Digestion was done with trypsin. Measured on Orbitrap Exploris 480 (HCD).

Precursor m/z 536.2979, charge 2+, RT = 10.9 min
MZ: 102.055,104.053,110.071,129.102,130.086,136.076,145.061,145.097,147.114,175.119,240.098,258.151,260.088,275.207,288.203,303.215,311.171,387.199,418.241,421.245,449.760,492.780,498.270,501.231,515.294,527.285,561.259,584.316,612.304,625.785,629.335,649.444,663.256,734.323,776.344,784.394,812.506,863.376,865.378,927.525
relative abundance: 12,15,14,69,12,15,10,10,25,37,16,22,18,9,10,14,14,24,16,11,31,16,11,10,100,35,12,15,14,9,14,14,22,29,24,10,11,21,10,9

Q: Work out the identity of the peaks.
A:
147.114: y1 +K
275.207: y2 +K
649.444: y5 +FKV
812.506: y6 +Y
927.525: y7 +D
492.780: y8^2 +G
145.061: b2 +SG
260.088: b3 +D
129.102: y1-H2O
130.086: y1-NH3
527.285: prec-H2O^2
136.076: Y immonium

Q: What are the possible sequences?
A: SGDYFKVKK
P(correct): 99%
Likely also present: MMRDELSKEESSSNPDRK (4+), giving y2 303.215, y3 418.241, y4 515.294, y5 629.335, b5 663.256, b6 776.344, b7 863.376